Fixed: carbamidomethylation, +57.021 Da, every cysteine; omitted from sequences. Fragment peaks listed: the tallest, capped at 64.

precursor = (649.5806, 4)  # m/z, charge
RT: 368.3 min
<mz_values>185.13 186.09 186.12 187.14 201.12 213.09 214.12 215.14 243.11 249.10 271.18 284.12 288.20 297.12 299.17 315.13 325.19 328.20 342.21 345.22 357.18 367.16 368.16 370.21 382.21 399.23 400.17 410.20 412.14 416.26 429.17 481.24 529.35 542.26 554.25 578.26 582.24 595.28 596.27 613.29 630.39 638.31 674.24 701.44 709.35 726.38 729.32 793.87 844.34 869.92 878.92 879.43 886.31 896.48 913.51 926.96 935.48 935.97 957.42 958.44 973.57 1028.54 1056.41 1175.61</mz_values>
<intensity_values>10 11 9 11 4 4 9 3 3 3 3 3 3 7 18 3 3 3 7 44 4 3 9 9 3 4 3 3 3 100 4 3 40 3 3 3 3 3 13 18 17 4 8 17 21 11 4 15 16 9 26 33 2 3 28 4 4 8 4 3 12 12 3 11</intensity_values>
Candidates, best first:
1) LANAGADIIGINCHFDPDATLAGIR	99%
Monoisotopic mass: 2594.2911 Da
Error: +0.8 ppm
Matched intensity: 80%
Backbone bonds with an ion: 17 of 24
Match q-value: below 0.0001
From protein: Hcy-binding domain-containing protein (TRIADDRAFT_63716, B3RR62)
Observed mass: 2594.293 Da
Residues the ladder does not order: L1-A2, G5-D7, N12-H14, P17-D18, I24-R25
Ions assigned:
m/z 185.13: b2
m/z 186.09: AN internal
m/z 187.14: TL-28 internal
m/z 213.09: DP internal
m/z 215.14: TL internal
m/z 243.11: NAG internal
m/z 271.18: a3
m/z 284.12: PDA internal
m/z 288.20: y2
m/z 299.17: b3
m/z 315.13: AGAD internal
m/z 328.20: y3-17
m/z 342.21: y7-18^2
m/z 345.22: y3
m/z 357.18: GADI internal
m/z 370.21: b4
m/z 399.23: y4-17
m/z 410.20: b5-17
m/z 412.14: NCH internal
m/z 416.26: y4
m/z 481.24: b6-17
m/z 529.35: y5
m/z 595.28: b7-18
m/z 596.27: b7-17
m/z 613.29: b7
m/z 630.39: y6
m/z 701.44: y7
m/z 709.35: b8-17
m/z 726.38: b8
m/z 793.87: y14^2
m/z 869.92: y16-18^2
m/z 878.92: y16^2
m/z 879.43: y16^2 iso1
m/z 896.48: b10
m/z 913.51: y9
m/z 926.96: y17-17^2
m/z 935.48: y17^2
m/z 1028.54: y10
m/z 1175.61: y11

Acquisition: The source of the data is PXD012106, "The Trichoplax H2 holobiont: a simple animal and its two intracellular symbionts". The sample is from Trichoplax sp. H2. The proteins were cleaved with trypsin. Spectra were acquired by HCD fragmentation; the instrument was Q Exactive.